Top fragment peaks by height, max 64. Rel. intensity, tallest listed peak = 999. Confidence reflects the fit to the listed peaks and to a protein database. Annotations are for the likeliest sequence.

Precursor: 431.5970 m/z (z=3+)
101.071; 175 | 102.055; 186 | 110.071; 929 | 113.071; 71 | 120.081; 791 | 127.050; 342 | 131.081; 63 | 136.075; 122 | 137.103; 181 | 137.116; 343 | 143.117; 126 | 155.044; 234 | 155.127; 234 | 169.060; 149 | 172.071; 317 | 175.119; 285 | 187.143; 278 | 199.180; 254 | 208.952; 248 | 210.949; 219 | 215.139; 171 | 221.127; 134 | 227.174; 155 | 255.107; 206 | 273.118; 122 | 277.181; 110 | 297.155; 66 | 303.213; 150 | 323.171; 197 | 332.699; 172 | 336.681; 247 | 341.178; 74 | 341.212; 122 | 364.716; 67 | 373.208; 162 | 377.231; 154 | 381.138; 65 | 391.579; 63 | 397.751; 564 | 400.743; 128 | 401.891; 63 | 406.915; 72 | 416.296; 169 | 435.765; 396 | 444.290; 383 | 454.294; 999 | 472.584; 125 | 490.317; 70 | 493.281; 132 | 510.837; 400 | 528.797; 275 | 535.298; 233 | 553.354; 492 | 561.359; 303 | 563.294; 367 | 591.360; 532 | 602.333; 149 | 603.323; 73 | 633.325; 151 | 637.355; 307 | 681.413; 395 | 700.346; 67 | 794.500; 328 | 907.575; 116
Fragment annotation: {"y1": 175.119, "y2": 303.213, "y3": 416.296, "y4": 553.354, "y4++": 277.181, "y5": 681.413, "y5++": 341.212, "y6": 794.500, "y6++": 397.751, "y7": 907.575, "y7++": 454.294, "y8++": 510.837, "y9++": 561.359, "b2": 172.071, "b3": 273.118, "y5-NH3++": 332.699, "b2-NH3": 155.044, "b3-H2O": 255.107, "TL-CO internal": 187.143, "LL-CO internal": 199.180, "TL internal": 215.139, "LL internal": 227.174, "immonium Q": 101.071, "immonium H": 110.071}
Interpretation: GNTLLLQHLKR - near certain
Mods: none; Molecular formula: C57H101N19O15; Share of listed intensity explained: 49%; Backbone bonds with an ion: 9 of 10; From protein: Ubiquitin-conjugating enzyme E2 Q1 (UBE2Q1, Q7Z7E8); Neutral mass: 1291.769 Da; Residues the ladder does not order: G1-N2

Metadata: Origin (species): Homo sapiens. The peptides come from proteins digested with trypsin. Tandem mass spectra were obtained by HCD.